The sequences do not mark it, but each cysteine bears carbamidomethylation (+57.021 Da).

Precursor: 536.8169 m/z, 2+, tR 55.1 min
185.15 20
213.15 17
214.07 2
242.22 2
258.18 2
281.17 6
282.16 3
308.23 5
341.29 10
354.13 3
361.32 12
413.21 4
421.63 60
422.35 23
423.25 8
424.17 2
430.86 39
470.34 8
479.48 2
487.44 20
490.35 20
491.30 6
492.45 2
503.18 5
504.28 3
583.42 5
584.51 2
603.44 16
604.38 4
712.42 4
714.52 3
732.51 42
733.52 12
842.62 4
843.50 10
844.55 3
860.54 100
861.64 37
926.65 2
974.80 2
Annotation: 361.32 y3 +TLK | 490.35 y4 +E | 603.44 y5 +I | 732.51 y6 +E | 860.54 y7 +Q | 430.86 y7²⁺ | 487.44 y8²⁺ +I | 213.15 b2 +VI | 341.29 b3 +Q | 470.34 b4 +E | 583.42 b5 +I | 712.42 b6 +E | 926.65 b8 +TL | 242.22 y2-H2O | 714.52 y6-H2O | 842.62 y7-H2O | 843.50 y7-NH3 | 185.15 a2 | 491.30 y4+i | 584.51 b5+i | 604.38 y5+i | 733.52 y6+i | 844.55 y7-NH3+i | 861.64 y7+i
Best hit: VIQEIETLK
P(correct): 99%
Modifications: none | Formula: C48H85N11O16 | Calculated mass: 1071.6176 Da | Mass error: +1.6 ppm | Matched intensity: 75% | Bonds covered: 7 of 8 | From protein: PDxFFG protein (mhp165, Q601N7) | Residues: 578-586 | Measured neutral mass: 1071.619 Da

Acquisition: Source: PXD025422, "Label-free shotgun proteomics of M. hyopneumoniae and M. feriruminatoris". Species in the dataset: Mesomycoplasma hyopneumoniae 232 and Mycoplasma feriruminatoris. Sample conditions: strain: 232; material: cells; medium: Hayflick medium without glucose with 0.5% sodium pyruvate; time: 48 h growth. The sample was digested using trypsin. Measured on LTQ Orbitrap Velos (CID). The fragment scans are low resolution (about ±0.5 m/z).